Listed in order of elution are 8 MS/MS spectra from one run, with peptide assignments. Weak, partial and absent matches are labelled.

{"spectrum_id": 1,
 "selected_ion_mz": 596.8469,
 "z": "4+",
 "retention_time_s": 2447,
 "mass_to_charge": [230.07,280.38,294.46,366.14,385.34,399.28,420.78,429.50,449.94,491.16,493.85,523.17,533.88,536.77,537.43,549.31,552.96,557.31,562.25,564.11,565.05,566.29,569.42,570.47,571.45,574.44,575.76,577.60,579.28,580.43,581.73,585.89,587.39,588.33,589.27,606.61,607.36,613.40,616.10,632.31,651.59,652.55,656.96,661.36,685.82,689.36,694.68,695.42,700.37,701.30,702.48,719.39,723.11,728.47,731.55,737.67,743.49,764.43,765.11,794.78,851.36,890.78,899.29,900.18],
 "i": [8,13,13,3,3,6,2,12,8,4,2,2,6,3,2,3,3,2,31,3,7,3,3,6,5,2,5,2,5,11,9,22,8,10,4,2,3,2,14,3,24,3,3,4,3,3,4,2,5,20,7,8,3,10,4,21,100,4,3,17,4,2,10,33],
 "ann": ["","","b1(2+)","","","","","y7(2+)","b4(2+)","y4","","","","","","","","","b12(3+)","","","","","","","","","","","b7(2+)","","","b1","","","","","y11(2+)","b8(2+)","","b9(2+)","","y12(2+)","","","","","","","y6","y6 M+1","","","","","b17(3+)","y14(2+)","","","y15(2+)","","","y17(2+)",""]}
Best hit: (+229.16)-K(+229.16)PLTSSSAAPQ(+0.98)RPISTQR, moderate, 80%; alternatively (+229.16)-K(+229.16)PLTSSSAAPQRPISTQ(+0.98)R, very weak, 15%
Source protein: Microtubule-associated protein RP/EB family member 1 (MAPRE1, Q15691)

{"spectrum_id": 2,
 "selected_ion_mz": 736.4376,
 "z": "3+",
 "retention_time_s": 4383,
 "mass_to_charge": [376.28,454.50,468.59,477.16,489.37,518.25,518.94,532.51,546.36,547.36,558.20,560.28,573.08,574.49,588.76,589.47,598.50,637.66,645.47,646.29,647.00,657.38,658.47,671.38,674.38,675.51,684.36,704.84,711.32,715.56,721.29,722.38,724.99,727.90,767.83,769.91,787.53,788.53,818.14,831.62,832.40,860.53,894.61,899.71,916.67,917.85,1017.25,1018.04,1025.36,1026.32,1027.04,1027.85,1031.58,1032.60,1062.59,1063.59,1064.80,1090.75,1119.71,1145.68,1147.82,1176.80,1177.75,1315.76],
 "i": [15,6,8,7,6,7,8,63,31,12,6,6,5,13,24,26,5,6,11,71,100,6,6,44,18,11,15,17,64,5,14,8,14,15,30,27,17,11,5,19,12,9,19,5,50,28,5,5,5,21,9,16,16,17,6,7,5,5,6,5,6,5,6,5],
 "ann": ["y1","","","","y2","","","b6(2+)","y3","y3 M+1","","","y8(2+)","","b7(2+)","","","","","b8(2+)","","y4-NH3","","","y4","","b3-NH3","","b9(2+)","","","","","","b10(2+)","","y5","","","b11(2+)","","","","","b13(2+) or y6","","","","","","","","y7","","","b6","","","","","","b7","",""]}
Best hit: (+229.16)-K(+229.16)GGSFQLN(+0.98)ELQGLK(+229.16), strong, 95%
Share of listed intensity explained: 45%; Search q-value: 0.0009; Source protein: Lactotransferrin (LTF, P02788); Order taken from the database: K1-Q6

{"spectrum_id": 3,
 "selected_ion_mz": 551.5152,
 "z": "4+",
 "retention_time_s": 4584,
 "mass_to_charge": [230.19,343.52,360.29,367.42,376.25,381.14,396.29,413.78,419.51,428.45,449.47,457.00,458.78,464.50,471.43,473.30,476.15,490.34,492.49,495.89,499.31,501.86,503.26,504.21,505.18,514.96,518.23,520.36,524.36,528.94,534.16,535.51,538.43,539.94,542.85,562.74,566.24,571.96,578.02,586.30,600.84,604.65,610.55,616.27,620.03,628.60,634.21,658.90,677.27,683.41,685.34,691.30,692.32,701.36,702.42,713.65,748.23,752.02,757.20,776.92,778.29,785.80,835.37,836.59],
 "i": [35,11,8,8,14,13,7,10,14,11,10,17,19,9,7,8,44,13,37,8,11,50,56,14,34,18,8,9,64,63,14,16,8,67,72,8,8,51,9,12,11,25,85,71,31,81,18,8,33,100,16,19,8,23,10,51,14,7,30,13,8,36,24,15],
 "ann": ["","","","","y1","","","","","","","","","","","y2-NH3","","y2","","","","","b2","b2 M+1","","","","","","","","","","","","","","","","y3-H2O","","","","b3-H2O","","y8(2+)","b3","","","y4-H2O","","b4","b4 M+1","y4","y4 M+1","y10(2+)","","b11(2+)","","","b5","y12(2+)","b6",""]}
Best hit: (+229.16)-LC(+57.02)MGSGLNLC(+57.02)EPNNK(+229.16), carrying a calcium ion in place of two protons (+37.947 Da) at an undetermined site, strong, 90%
Source protein: Serotransferrin (TF, P02787)

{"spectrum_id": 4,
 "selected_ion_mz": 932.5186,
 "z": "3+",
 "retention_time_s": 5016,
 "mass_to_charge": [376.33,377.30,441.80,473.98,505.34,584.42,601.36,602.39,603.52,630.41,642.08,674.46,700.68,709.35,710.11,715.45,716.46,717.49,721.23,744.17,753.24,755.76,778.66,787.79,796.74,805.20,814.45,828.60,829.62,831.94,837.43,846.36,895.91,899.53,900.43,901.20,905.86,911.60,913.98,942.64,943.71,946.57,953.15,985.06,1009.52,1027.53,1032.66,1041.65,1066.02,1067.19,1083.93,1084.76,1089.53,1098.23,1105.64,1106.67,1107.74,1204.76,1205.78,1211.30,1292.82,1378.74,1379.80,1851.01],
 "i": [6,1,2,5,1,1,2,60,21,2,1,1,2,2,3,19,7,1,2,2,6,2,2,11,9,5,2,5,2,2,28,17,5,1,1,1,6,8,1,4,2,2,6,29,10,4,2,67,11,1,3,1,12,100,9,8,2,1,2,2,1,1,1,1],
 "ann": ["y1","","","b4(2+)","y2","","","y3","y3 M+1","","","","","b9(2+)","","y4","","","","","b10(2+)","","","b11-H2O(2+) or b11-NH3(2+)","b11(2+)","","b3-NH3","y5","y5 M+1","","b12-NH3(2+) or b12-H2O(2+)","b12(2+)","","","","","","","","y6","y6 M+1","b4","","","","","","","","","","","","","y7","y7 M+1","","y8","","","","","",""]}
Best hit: (+229.16)-M(+15.99)K(+229.16)PDAELSASSVYNLLPEK(+229.16), strong, 95%
Share of listed intensity explained: 41%; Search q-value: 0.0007; Source protein: Alpha-2-macroglobulin (A2M, P01023); Termini: one end was not made by the enzyme; Order taken from the database: M1-D4, A5-A9

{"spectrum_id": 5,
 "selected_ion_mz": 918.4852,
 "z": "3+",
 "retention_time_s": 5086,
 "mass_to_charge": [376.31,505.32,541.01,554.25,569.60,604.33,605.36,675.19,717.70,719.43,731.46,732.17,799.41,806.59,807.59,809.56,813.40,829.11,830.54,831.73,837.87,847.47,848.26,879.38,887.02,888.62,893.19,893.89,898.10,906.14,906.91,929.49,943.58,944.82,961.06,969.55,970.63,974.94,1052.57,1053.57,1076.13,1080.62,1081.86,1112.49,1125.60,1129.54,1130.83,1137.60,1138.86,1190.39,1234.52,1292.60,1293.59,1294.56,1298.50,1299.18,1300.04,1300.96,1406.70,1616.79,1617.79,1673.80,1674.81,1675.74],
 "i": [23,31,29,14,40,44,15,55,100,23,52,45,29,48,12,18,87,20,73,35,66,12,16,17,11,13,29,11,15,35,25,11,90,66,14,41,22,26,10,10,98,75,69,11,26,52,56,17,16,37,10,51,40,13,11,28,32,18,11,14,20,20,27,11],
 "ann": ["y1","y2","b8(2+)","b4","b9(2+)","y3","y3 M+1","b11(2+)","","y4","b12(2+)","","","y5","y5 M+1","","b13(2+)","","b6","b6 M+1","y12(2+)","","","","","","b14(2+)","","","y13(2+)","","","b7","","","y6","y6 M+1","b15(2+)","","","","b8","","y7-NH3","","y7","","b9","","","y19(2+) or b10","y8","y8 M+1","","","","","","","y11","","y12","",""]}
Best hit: (+229.16)-GPGLYLIHGPNLYC(+57.02)YSDVEK(+229.16), very strong, 99%
Share of listed intensity explained: 56%; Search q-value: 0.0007; Source protein: Hemopexin (HPX, P02790); Termini: one end was not made by the enzyme; Order taken from the database: G1-L4, Y5-L6, P10-N11

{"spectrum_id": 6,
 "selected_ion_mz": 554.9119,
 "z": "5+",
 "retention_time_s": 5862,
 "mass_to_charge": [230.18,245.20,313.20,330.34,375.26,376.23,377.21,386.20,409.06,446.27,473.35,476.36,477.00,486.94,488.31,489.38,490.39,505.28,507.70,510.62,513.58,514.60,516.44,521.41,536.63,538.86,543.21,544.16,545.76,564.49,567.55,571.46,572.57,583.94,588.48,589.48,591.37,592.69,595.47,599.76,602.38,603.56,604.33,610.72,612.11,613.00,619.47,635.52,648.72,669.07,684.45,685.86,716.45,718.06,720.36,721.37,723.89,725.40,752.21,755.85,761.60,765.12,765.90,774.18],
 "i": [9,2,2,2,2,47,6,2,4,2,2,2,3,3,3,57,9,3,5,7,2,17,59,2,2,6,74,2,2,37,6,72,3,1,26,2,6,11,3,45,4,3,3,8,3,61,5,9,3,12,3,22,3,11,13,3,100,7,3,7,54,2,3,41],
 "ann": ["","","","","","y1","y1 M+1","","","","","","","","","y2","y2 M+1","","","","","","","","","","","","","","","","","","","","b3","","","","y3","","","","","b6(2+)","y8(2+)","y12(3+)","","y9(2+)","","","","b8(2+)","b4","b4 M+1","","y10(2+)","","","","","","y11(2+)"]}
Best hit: (+229.16)-VFDEFK(+229.16)PLVEEPQNLIK(+229.16) plus a calcium ion in place of two protons (+37.947 Da), site not determined, strong, 90%
Source protein: Albumin (ALB, P02768)

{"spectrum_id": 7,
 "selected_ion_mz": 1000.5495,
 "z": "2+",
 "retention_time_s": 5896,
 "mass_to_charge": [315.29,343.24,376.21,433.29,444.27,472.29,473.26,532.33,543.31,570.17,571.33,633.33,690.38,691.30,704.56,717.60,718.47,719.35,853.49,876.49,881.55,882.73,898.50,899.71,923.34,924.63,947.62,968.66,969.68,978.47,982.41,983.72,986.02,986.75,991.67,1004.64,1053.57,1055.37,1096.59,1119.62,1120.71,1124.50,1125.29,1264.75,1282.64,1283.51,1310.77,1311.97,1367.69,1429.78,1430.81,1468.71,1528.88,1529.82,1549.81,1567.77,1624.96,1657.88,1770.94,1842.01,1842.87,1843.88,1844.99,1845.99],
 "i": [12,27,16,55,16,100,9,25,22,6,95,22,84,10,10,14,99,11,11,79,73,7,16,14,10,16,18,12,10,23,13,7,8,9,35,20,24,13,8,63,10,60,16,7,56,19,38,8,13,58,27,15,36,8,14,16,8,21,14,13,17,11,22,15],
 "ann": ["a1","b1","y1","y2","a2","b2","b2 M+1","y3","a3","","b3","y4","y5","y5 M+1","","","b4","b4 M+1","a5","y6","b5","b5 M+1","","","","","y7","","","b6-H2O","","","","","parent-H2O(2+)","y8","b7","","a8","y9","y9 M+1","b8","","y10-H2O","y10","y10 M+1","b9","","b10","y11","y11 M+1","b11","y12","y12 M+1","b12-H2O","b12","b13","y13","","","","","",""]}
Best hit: (+229.16)-LEVFYN(+0.98)GAWGTVGK(+229.16), very strong, 99%
Share of listed intensity explained: 83%; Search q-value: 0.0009; Source protein: Scavenger receptor cysteine-rich type 1 protein M130 (CD163, Q86VB7); Order taken from the database: none

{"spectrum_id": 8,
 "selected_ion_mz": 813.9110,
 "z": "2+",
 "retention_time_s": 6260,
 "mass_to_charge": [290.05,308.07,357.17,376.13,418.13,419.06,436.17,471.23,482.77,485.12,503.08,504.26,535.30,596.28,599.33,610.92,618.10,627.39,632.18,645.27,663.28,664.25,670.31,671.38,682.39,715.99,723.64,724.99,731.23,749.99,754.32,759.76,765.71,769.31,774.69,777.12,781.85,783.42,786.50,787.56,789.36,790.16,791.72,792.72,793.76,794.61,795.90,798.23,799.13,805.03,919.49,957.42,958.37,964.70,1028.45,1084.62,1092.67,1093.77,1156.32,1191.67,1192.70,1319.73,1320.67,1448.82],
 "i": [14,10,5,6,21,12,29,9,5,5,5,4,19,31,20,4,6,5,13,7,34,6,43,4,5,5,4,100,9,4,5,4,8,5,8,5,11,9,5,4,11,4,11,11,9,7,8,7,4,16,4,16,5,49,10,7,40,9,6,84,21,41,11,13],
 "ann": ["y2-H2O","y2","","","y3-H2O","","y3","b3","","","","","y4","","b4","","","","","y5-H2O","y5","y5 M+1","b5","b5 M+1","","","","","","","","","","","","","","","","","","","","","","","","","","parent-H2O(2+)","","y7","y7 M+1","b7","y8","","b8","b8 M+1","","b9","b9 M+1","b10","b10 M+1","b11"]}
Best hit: (+229.16)-AGLQAFFQVQEC(+57.02), very strong, 99%
Share of listed intensity explained: 58%; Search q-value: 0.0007; Source protein: Ceruloplasmin (CP, P00450); Termini: one end was not made by the enzyme; Order taken from the database: A1-L3

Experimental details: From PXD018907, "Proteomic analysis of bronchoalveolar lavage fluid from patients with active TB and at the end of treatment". Organism: Homo sapiens. BALF supernatant filtered, concentrated, albumin/IgG depleted, acetone precipitated, FASP trypsin digestion, TMT 10-plex labelling, pooled, C18 StageTip high-pH fractionation (10 fractions); nanoLC C18, Orbitrap Fusion Lumos, positive DDA SPS-MS3. Sample details: material: bronchoalveolar lavage fluid supernatant; mixed groups: active TB pretreatment and end of treatment in one TMT set; extract: albumin and IgG depleted, C18 StageTip fractionated peptides; fraction: fraction 7. Peptides were generated by digestion with trypsin. The measurements used Orbitrap Fusion Lumos as the mass spectrometer and CID for fragmentation. Fragment tolerance: 0.5 m/z.